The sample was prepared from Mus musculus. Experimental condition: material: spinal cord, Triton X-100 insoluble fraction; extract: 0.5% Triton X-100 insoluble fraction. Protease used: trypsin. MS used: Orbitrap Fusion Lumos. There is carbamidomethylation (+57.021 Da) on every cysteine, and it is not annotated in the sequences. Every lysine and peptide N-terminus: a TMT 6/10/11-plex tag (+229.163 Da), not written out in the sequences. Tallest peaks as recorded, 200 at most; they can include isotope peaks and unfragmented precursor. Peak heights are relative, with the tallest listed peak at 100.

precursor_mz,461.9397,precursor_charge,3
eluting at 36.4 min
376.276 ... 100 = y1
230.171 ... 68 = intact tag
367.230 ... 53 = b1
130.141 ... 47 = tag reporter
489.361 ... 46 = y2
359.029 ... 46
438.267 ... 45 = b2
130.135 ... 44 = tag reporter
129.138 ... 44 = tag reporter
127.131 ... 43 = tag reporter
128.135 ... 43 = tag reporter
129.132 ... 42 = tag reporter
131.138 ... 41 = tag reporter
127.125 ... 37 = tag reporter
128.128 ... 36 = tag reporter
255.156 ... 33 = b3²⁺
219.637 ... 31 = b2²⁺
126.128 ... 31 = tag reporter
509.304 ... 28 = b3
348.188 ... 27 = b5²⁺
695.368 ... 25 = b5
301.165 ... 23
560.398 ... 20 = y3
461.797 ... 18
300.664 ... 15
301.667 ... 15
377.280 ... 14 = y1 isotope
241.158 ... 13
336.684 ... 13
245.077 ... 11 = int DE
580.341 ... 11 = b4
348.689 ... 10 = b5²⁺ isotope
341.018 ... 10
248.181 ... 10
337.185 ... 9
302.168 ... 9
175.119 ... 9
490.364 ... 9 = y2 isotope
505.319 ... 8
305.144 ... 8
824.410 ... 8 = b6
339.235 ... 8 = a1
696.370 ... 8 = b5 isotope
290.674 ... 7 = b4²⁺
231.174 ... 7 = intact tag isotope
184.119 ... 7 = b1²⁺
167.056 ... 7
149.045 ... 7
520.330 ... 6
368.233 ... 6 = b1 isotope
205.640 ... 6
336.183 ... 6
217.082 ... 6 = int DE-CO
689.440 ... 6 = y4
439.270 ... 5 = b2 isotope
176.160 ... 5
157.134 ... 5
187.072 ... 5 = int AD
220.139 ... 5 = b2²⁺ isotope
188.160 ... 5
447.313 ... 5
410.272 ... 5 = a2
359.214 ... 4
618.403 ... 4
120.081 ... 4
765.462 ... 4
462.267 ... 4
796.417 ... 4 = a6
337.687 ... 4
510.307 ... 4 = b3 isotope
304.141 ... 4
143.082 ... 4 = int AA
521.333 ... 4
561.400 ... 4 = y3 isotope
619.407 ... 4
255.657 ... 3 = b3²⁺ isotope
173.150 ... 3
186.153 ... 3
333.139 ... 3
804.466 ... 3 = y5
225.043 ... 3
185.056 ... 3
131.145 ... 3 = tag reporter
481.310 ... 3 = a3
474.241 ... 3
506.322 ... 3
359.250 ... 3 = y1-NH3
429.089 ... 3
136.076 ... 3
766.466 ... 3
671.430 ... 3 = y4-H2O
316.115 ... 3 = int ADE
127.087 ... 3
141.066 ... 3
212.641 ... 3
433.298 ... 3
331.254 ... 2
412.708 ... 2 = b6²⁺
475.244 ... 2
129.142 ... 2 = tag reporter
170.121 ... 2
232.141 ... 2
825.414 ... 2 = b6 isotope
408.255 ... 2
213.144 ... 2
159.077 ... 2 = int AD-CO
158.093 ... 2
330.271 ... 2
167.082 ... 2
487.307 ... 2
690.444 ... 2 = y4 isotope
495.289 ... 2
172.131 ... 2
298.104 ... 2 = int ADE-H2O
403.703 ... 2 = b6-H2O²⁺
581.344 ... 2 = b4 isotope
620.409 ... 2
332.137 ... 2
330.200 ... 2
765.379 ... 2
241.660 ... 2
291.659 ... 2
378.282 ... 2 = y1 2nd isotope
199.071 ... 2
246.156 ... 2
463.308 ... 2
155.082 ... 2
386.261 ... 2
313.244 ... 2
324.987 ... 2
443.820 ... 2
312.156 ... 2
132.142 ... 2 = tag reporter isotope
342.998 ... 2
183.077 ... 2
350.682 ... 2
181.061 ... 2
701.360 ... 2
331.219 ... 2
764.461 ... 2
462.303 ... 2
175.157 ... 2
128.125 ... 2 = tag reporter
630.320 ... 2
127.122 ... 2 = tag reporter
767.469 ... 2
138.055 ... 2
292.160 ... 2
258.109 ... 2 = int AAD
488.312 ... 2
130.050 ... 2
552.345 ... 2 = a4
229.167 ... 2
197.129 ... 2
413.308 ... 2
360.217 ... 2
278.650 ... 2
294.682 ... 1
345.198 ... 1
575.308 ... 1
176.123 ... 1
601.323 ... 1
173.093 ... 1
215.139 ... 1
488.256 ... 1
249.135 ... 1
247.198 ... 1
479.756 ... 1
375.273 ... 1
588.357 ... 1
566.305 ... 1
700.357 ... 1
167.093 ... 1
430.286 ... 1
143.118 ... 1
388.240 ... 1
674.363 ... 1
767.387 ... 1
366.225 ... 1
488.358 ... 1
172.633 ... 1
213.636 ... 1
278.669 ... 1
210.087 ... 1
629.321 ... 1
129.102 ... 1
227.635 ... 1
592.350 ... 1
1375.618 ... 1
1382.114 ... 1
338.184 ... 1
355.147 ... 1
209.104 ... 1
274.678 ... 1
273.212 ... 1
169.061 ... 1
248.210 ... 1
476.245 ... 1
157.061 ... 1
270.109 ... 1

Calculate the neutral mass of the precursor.
The neutral mass is 1382.797 Da, from (m/z − 1.00728) × 3.

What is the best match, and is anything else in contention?
HAAADEALK (99%)